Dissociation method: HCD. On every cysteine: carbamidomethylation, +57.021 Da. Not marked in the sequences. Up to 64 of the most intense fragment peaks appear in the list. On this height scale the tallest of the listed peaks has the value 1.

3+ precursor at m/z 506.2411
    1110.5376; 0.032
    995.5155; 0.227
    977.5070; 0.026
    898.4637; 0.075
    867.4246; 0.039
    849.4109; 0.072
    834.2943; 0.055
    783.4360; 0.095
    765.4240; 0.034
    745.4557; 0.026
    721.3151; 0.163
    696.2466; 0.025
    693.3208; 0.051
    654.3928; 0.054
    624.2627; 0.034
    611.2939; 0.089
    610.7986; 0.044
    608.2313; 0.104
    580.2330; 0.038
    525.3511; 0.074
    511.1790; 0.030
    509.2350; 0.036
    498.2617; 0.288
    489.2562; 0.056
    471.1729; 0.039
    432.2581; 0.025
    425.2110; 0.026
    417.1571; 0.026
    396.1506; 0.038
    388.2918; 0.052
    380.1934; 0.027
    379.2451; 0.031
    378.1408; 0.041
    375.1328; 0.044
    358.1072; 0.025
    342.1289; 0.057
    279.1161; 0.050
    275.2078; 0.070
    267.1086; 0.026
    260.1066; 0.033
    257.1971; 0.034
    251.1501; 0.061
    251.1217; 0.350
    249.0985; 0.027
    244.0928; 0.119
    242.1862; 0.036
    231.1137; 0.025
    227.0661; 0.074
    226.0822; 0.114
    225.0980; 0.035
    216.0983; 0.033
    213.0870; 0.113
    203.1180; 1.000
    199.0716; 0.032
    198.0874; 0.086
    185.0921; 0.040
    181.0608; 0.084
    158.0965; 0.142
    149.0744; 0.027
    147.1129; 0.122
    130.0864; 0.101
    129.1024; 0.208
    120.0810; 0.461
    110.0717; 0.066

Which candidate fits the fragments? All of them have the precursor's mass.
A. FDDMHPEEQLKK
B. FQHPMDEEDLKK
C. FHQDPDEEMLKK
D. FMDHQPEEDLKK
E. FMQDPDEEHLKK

E, namely FMQDPDEEHLKK.

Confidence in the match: high
Matched peaks:
- imm(F), 120.0810
- a2, 251.1217
- y8^2, 498.2617
- y8, 995.5155
- y1-H2O, 129.1024
- PDEEHL internal, 721.3151
- y1, 147.1129
- QD internal, 244.0928
- DP internal, 213.0870
- PDEEH internal, 608.2313
- y1-NH3, 130.0864
- y6, 783.4360
- y10-NH3^2, 611.2939
- y7, 898.4637
- y4, 525.3511
- y2, 275.2078
- imm(H), 110.0717
- HL internal, 251.1501
- PDE internal, 342.1289
- y8-H2O^2, 489.2562
- y5, 654.3928
- y3, 388.2918
- b2, 279.1161
- MQD internal, 375.1328
- y10-H2O^2, 610.7986
- EEH-H2O internal, 378.1408
- DP-CO internal, 185.0921
- PDEE internal, 471.1729
- EEH internal, 396.1506
- EEHL internal, 509.2350
- LK internal, 242.1862
- y2-H2O, 257.1971
- y6-H2O, 765.4240
- MQ internal, 260.1066
- QD-CO internal, 216.0983
- y9, 1110.5376
- HLK internal, 379.2451
- DEEH internal, 511.1790
- EHL internal, 380.1934
- EH-H2O internal, 249.0985
- y8-H2O, 977.5070
- EH internal, 267.1086